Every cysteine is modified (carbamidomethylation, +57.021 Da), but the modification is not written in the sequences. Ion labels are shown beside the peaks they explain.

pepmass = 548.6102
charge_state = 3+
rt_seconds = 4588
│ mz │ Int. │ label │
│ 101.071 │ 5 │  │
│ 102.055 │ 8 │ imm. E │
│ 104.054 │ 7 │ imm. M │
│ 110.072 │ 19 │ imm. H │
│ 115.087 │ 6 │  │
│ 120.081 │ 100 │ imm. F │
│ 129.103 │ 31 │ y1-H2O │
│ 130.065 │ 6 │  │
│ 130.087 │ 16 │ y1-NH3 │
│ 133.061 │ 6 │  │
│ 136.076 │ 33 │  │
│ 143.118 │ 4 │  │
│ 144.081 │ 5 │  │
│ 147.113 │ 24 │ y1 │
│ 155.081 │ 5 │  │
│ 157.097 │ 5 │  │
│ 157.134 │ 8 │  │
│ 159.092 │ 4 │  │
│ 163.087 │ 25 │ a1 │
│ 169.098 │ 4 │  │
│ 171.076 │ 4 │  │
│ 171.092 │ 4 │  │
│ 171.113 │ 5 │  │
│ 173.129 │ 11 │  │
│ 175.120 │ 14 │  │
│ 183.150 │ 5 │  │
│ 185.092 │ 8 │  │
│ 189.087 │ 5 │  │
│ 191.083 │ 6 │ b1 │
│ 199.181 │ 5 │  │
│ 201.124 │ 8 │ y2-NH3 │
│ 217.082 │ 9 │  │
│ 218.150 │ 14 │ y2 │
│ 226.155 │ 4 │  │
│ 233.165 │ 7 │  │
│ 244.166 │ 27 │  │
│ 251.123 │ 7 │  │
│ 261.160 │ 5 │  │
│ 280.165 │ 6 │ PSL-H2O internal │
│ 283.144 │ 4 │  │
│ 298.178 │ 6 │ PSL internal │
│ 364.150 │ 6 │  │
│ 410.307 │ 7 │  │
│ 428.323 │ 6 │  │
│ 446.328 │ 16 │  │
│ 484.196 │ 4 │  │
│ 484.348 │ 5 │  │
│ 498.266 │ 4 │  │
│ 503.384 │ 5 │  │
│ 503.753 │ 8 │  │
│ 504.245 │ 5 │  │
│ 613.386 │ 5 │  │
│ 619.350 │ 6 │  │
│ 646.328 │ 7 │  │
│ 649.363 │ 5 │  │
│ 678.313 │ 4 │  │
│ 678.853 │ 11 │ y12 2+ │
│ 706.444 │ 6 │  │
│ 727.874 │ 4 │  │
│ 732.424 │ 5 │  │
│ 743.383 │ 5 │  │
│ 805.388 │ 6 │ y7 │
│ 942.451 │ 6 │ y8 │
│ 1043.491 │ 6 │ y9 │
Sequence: [Carbamyl]-FPSLLTHNENMVAK
Reliability: 0.99
Mods: carbamylation on the N-terminus
Precursor error: -3.0 ppm
Taxon: Homo sapiens
Neutral mass: 1642.809 Da
Order not fixed by the main ion series: S3-L5, N8-V12

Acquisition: The specimen is from Homo sapiens. Sample details: material: liver tissue; method: LC-MS/MS, Q Exactive HF. Protein cleavage by trypsin. Fragmentation was done with HCD.